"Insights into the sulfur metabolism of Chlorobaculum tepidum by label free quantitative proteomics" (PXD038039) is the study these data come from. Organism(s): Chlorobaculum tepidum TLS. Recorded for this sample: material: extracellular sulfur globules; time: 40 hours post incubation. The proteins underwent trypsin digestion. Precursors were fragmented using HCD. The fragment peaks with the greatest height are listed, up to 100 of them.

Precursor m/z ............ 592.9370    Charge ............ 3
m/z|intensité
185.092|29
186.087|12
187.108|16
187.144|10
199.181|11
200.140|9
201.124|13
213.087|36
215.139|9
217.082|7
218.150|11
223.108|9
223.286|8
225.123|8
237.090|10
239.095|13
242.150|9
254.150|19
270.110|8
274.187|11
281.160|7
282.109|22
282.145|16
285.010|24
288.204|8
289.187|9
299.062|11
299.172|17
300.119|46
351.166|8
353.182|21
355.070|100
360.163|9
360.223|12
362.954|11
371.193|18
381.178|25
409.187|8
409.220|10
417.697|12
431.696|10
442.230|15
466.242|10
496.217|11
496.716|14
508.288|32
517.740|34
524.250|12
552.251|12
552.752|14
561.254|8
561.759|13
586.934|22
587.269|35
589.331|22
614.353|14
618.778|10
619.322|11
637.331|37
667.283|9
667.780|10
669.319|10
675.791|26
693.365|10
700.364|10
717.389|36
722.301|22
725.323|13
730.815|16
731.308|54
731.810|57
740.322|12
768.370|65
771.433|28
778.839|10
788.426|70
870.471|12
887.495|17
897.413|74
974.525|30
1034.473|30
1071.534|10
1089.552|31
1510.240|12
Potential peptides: {"QGLQDNSHEMESFVR": "almost certain, 99%"}
Modifications: none | Molecular formula: C73H113N23O27S | Monoisotopic mass: 1775.7897 Da | Error: -0.3 ppm | Intensity explained: 40% | Backbone bonds with an ion: 10 of 14 | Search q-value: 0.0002 | Organism: Chlorobaculum tepidum | Neutral mass: 1775.789 Da | Order not fixed by the main ion series: Q1-G2, D5-N6, S12-F13, V14-R15
Labelled peaks:
274.187: y2
508.288: y4
637.331: y5
768.370: y6
897.413: y7
1034.473: y8
517.740: y8²⁺
561.254: y9²⁺
675.791: y11²⁺
186.087: b2
299.172: b3
619.322: y5-H2O
552.251: y9-H2O²⁺
667.283: y11-NH3²⁺
730.815: y12-H2O²⁺
731.308: y12-NH3²⁺
281.160: b3-H2O
282.145: b3-NH3
409.220: b4-H2O
524.250: b5-H2O
725.323: b7-H2O
431.696: b8-H2O²⁺
496.217: b9-H2O²⁺
586.934: parent-H2O³⁺
552.752: y9-H2O²⁺ M+1
587.269: parent-H2O³⁺ M+1
667.780: y11-NH3²⁺ M+1
731.810: y12-NH3²⁺ M+1